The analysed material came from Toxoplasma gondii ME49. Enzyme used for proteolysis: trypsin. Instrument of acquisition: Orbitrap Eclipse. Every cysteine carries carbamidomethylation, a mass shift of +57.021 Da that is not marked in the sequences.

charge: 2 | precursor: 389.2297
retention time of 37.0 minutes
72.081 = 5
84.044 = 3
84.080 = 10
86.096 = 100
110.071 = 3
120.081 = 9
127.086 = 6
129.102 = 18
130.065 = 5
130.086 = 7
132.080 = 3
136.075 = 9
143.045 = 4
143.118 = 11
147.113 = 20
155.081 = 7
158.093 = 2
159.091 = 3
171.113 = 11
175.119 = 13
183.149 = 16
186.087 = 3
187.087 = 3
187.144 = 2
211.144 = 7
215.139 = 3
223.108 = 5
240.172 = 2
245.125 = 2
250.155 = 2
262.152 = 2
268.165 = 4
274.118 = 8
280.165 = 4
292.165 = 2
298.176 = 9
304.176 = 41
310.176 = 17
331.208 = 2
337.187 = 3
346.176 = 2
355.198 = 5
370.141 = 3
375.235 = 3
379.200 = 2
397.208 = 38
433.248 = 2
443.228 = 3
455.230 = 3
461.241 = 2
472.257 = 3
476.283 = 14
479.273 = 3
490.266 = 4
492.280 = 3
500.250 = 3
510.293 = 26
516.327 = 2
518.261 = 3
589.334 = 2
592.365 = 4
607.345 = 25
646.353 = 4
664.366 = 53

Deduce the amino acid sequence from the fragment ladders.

Neutral mass 776.445 Da (precursor m/z 389.2297, 2+).

Reading the y ions from the C-terminus, with water plus a proton (19.018) as the start:
y1 147.113: +128.095 = K
y2 310.176: +163.063 = Y
y3 397.208: +87.032 = S
y4 510.293: +113.085 = L/I
y5 607.345: +97.052 = P
y6 664.366: +57.021 = G
Beyond the last y ion, up to the whole peptide (MH+): 113.09 = L/I

b-ion series, N-terminus onward, starting at 1.007 (a proton):
b2 171.113: +170.106 = a gap consistent with A + V, or G + L/I
b3 268.165: +97.052 = P

The spectrum is assigned to LGPLSYK, calculated mass 776.443 Da. These steps cannot tell L from I.

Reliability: firm, 99%
Peak identities: 147.113 y_1; 310.176 y_2; 397.208 y_3; 510.293 y_4; 607.345 y_5; 304.176 y_5^2; 664.366 y_6; 171.113 b_2; 268.165 b_3; 129.102 y_1-H2O; 130.086 y_1-NH3; 292.165 y_2-H2O; 379.200 y_3-H2O; 492.280 y_4-H2O; 589.334 y_5-H2O; 646.353 y_6-H2O; 250.155 b_3-H2O; 143.118 a_2; 240.172 a_3; 127.086 int. GP-CO; 155.081 int. GP; 183.149 int. PL-CO; 211.144 int. PL; 280.165 int. PLS-H2O; 298.176 int. PLS; 355.198 int. GPLS; 461.241 int. PLSY; 84.080 imm. K-NH3; 86.096 imm. L/I; 136.075 imm. Y